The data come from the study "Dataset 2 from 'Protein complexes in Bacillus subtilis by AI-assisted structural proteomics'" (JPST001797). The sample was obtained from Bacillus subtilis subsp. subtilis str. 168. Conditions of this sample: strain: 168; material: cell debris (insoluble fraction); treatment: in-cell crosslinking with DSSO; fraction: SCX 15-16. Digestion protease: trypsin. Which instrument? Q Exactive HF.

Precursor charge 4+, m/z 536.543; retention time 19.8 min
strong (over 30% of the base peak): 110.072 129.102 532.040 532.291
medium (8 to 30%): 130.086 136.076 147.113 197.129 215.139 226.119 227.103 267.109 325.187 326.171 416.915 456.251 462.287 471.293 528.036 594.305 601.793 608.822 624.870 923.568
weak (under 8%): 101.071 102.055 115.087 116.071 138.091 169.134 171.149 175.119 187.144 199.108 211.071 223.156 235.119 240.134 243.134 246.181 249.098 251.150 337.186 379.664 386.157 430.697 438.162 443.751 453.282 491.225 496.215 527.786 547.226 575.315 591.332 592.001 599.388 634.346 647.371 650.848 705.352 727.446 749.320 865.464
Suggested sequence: ELEHSGNKPEVPVQKPQVK
Conf.: 99%
Modified residues: none; Cleavages seen: 9 of 18; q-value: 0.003; From protein: DNA mismatch repair protein MutS (mutS, P49849); Position in protein: 783-801; Observed mass: 2142.143 Da
Explained peaks:
147.113 y1
246.181 y2
471.293 y4
599.388 y5
727.446 y6
923.568 y8
462.287 y8²⁺
624.870 y11²⁺
416.915 y11³⁺
591.332 y16³⁺
443.751 y16⁴⁺
634.346 y17³⁺
243.134 b2
129.102 y1-H2O
130.086 y1-NH3
453.282 y4-H2O
491.225 b4-H2O
749.320 b7-H2O
601.793 b11-H2O²⁺
102.055 a1
215.139 a2
532.040 precursor-H2O⁴⁺
532.291 precursor-NH3⁴⁺
169.134 int(VP-CO)
197.129 int(VP)
199.108 int(PE-CO)
226.119 int(PQ)
227.103 int(PE)
249.098 int(EH-H2O)
267.109 int(EH)
325.187 int(PVQ)
326.171 int(PEV)
101.071 immonium Q
110.072 immonium H